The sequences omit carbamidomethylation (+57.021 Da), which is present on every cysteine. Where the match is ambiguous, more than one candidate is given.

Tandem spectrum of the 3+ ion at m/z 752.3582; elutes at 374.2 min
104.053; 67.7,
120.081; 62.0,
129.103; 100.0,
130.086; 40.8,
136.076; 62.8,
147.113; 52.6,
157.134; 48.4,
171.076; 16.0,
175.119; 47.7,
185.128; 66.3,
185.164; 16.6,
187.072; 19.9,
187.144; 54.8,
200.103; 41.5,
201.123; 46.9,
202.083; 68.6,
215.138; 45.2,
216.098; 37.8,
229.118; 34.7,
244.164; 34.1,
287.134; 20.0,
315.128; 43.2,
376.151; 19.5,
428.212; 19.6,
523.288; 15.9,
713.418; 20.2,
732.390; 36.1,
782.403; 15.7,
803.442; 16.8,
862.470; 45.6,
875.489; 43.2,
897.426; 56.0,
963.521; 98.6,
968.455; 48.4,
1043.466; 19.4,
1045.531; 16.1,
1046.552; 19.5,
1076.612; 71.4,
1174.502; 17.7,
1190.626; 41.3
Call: SNNVDDRLEMLADTSAQFTK
Estimated probability: 0.90
Theoretical neutral mass: 2254.0536 Da | Error: -0.4 ppm | Cleavages seen: 8 of 19 | Order taken from the database: S1-N2, N3-E9, T14-A16, Q17-T19
Peak annotations: 147.113 = y1 | 523.288 = y4 | 782.403 = y7 | 897.426 = y8 | 968.455 = y9 | 202.083 = b2 | 1043.466 = b9 | 1174.502 = b10 | 129.103 = y1-H2O | 130.086 = y1-NH3 | 287.134 = int SAQ | 104.053 = imm M | 120.081 = imm F

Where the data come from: Sample origin: Trichoplax sp. H2. Conditions of this sample: material: whole animals. The peptides come from proteins digested with trypsin. Instrument used: Q Exactive. Fragmentation used: HCD.